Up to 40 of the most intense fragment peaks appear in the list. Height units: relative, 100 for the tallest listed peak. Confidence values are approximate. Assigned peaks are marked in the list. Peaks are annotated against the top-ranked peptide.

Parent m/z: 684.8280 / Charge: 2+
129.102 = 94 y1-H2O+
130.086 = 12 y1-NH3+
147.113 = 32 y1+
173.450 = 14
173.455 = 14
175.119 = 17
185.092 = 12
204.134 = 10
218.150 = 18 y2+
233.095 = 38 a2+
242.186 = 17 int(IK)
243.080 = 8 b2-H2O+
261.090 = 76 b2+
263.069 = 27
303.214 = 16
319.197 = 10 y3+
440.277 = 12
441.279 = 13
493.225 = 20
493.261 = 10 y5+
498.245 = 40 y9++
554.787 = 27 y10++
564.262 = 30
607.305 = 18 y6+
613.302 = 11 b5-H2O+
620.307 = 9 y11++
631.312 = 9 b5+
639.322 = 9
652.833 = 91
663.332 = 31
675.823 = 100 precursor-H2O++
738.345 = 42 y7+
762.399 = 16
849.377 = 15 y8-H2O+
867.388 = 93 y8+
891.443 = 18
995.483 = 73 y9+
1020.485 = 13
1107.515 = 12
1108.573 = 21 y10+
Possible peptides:
  EMIKEMNSSTAK 99%
Mods: none
Elemental formula: C55H97N15O21S2
Explained intensity: 67%
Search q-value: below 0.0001
Source protein: Uncharacterized protein (SMUL_3239, A0AA86AP31)
Location: 299-310
Observed mass: 1367.641 Da
Likely co-fragmented peptide: M(ox)DSEEVVASSDGK (2+), giving y2+ 204.134, b2+ 263.069, y5+ 493.225, y6+ 564.262, y7+ 663.332, y8+ 762.399, y9+ 891.443, y10+ 1020.485, y11+ 1107.515

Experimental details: Species listed for the study: Sulfurospirillum multivorans and Sulfurospirillum cavolei NBRC 109482. Proteins were proteolysed with trypsin. Note that the data were acquired on Orbitrap Fusion with HCD fragmentation.